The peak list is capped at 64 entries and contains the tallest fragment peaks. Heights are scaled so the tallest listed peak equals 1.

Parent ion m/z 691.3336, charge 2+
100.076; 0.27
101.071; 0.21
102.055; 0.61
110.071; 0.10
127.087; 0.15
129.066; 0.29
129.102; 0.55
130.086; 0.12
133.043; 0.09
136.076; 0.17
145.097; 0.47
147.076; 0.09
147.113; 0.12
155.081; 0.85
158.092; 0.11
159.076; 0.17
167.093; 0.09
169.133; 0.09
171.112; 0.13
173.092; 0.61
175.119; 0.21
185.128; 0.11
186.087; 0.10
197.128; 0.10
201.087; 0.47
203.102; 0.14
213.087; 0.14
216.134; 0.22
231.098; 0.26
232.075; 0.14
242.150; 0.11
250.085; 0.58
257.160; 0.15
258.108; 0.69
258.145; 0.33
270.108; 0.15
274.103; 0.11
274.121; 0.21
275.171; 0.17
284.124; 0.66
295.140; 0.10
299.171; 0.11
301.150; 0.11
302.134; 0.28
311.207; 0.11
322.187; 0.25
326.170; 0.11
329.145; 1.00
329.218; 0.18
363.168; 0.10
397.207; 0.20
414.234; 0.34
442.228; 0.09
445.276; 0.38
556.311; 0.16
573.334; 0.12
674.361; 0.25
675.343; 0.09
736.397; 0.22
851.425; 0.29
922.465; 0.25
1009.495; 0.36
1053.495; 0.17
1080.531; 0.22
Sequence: ATEASADYQGLQK
Probability correct: 99%
Modifications: none; Theoretical neutral mass: 1380.6521 Da; Intensity explained: 47%; Cleavages seen: 10 of 12; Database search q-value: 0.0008; Order not fixed by the main ion series: A1-T2, G10-L11
Fragment annotation: 101.071 is imm. Q, 102.055 is imm. E, 129.102 is y1-H2O, 130.086 is y1-NH3, 136.076 is imm. Y, 145.097 is a2, 147.113 is y1, 155.081 is b2-H2O, 173.092 is b2, 257.160 is y2-H2O, 258.145 is y2-NH3, 274.103 is SAD internal, 275.171 is y2, 284.124 is b3-H2O, 299.171 is QGL internal, 302.134 is b3, 445.276 is y4, 556.311 is y5-NH3, 573.334 is y5, 736.397 is y6, 851.425 is y7, 922.465 is y8, 1009.495 is y9, 1080.531 is y10

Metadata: The origin of the sample is Synechococcus elongatus PCC 7942 = FACHB-805. Sample conditions: strain: PCC 7942; material: isolated thylakoid membranes; genotype: wild type; medium: BG11; treatment: growth light (40 µmol photons m-2 s-1); time: 14 days. The digest was prepared with trypsin. Spectra from Q Exactive.